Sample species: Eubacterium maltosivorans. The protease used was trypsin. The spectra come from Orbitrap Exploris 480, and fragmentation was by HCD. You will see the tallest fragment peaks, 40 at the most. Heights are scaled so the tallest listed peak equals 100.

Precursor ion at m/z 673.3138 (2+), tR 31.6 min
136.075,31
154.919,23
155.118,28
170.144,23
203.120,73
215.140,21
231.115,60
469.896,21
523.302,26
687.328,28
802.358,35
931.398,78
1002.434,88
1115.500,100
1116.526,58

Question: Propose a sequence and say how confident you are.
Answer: {"VMLAEDFAMYR": "highly likely, 90%"}

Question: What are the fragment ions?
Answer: [(136.075, "immonium Y"), (203.120, "a2"), (231.115, "b2"), (687.328, "y5"), (802.358, "y6"), (931.398, "y7"), (1002.434, "y8")]

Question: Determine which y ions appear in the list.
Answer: y5, y6, y7 and y8.

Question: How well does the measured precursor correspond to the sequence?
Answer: From the calculated m/z, 673.3176, an error of -5.6 ppm follows.

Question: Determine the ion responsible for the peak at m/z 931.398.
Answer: It is y7 at m/z 931.398: the last 7 residues (EDFAMYR), charge 1+.